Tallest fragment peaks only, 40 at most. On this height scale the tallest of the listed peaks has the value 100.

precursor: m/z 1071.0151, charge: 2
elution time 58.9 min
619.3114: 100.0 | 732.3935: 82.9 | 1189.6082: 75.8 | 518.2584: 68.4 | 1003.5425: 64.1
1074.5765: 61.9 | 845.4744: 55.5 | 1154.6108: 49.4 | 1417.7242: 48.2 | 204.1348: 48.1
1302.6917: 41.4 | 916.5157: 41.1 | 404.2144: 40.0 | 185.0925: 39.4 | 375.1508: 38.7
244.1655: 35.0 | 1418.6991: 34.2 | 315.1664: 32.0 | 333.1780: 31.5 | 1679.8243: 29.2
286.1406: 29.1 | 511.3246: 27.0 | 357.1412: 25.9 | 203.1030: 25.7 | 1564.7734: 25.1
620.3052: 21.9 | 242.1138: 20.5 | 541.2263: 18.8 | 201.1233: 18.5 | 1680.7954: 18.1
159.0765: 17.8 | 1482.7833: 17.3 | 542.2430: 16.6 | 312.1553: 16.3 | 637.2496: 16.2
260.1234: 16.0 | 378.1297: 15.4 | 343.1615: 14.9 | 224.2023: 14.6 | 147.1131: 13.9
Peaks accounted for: 147.1131: y1; 204.1348: y2; 333.1780: y3; 404.2144: y4; 518.2584: y5; 619.3114: y6; 732.3935: y7; 845.4744: y8; 916.5157: y9; 1003.5425: y10; 1074.5765: y11; 1189.6082: y12; 1302.6917: y13; 1417.7242: y14; 1679.8243: y16; 203.1030: b2; 315.1664: y3-H2O; 185.0925: b2-H2O; 286.1406: b3-H2O; 343.1615: b4-H2O; 159.0765: TG internal; 242.1138: TTG-H2O internal; 260.1234: TTG internal; 375.1508: TGTD internal; 378.1297: DFD internal
Interpretation: TTTGTDFDLDASALLTNAEGK
Reliability: 99%
Not ruled out: none
PTMs: none
Calculated monoisotopic mass: 2140.0172 Da
Matched intensity: 75%
Bond coverage: 16 of 20
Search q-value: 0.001
Neutral mass: 2140.016 Da

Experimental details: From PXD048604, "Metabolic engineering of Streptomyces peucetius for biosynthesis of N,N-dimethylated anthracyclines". The origin of the sample is Streptomyces peucetius subsp. caesius. The proteins were cleaved with trypsin. Note that the data were acquired on Q Exactive HF with HCD fragmentation.